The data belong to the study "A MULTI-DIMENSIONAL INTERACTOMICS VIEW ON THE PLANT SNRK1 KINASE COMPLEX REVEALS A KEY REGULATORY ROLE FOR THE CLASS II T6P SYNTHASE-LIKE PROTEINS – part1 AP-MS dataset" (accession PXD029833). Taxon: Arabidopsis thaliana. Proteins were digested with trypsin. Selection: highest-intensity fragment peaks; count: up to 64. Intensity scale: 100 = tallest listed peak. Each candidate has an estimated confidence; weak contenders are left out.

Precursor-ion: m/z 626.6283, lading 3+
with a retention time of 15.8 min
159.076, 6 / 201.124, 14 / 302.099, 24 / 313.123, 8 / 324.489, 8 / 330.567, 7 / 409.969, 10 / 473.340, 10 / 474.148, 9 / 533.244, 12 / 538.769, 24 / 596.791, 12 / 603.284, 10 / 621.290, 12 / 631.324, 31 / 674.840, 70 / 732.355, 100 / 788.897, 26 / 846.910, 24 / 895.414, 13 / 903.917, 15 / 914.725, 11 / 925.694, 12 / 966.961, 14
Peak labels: a2 (159.076) | b3 (302.099) | y8 2+ (538.769) | y10 2+ (631.324) | y11 2+ (674.840) | y12 2+ (732.355) | y13 2+ (788.897) | y15-NH3 2+ (895.414) | y15 2+ (903.917)
Best match: ADDLDSGKPNEYQNRR
Probability: 90%
Monoisotopic mass: 1876.8664 Da; Explained intensity: 64%; Bonds covered: 6 of 15; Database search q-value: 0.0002; Protein's organism: Arabidopsis thaliana; Neutral mass: 1876.863 Da; Stretches of unproven order: G7-K8, P9-R16